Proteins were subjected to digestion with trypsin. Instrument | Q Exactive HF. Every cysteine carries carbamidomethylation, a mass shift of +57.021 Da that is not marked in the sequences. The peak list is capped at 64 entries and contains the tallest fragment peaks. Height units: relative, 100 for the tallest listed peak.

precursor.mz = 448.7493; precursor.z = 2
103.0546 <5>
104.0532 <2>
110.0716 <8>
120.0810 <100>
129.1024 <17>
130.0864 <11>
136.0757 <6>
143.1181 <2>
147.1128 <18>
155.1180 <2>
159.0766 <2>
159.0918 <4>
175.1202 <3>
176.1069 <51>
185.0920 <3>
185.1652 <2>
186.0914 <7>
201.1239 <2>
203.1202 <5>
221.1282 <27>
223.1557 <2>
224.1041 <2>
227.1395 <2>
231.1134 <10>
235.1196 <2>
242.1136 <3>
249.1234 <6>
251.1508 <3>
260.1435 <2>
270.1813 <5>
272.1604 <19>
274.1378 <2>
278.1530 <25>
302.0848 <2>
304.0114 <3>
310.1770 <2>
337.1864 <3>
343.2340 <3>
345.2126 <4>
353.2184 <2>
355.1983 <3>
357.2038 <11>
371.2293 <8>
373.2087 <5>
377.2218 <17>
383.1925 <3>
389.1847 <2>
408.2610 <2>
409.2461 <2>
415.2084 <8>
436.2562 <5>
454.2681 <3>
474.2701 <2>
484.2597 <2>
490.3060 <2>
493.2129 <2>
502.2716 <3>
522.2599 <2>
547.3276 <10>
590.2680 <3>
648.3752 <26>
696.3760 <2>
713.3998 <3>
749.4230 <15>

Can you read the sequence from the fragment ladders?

The precursor appears at m/z 448.7493 with charge 2+; its neutral mass is 895.484 Da.

We read the y series from the C-terminus, starting from water plus a proton (19.018):
y1 147.1128: +128.0950 = K
y2 278.1530: +131.0402 = M
y3 377.2218: +99.0688 = V
y4 490.3060: +113.0842 = L/I
y5 547.3276: +57.0216 = G
y6 648.3752: +101.0476 = T
y7 749.4230: +101.0478 = T
From the final y ion to the whole peptide (MH+): 147.07 = F

The match is FTTGIVMK (calculated mass 895.484 Da). These steps cannot tell L from I.

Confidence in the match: 99%
Fragment ions: 104.0532 = imm(M) | 120.0810 = imm(F) | 129.1024 = y(1)-H2O | 130.0864 = y(1)-NH3 | 147.1128 = y(1) | 159.0766 = internal-TG | 221.1282 = a(2) | 231.1134 = b(2)-H2O | 249.1234 = b(2) | 260.1435 = y(2)-H2O | 270.1813 = internal-GIV | 272.1604 = internal-TGI | 278.1530 = y(2) | 371.2293 = internal-TGIV | 373.2087 = internal-TTGI | 377.2218 = y(3) | 389.1847 = b(4)-H2O | 490.3060 = y(4) | 502.2716 = b(5)-H2O | 547.3276 = y(5) | 648.3752 = y(6) | 749.4230 = y(7)